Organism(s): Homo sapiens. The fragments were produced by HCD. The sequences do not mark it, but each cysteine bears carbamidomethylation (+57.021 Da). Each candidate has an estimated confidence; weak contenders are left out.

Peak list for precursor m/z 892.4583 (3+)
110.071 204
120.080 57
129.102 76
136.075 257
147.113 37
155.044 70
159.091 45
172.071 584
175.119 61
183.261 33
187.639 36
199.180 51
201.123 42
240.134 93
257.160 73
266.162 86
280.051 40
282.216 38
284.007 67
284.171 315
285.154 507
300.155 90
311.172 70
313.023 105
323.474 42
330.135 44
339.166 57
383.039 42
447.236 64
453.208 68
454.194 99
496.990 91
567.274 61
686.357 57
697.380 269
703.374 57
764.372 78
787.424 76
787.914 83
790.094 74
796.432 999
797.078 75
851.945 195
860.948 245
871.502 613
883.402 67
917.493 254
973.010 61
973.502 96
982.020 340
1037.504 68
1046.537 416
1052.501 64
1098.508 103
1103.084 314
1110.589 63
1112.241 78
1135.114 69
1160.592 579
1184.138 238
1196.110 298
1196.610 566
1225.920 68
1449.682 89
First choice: GNLADLEELEPTPGRPDPLTLYHK
Estimated confidence: 99%
Close rivals: n/a
Modifications: none
Formula: C119H187N31O39
Cleavages seen: 14 of 23
Neutral mass: 2674.353 Da
Order not fixed by the main ion series: G1-N2, P11-T12, P13-D17, P18-L21
Interpreted peaks:
796.43	y14++
871.50	y7
172.07	b2
1160.59	y20++
1196.61	b22++
285.15	b3
1046.54	y18++
982.02	y17++
284.17	y2
1103.08	y19++
1196.11	y21++
697.38	y12++
136.08	immonium Y
917.49	y16++
860.95	y15++
110.07	immonium H
851.95	y15-H2O++
454.19	b5-NH3
973.50	y17-NH3++
300.16	LAD internal
266.16	y2-H2O
787.91	y14-NH3++
129.10	y1-H2O
787.42	y14-H2O++
257.16	a3
155.04	b2-NH3
453.21	b5-H2O
447.24	y3
567.27	b6-NH3
973.01	y17-H2O++
339.17	b4-NH3
147.11	y1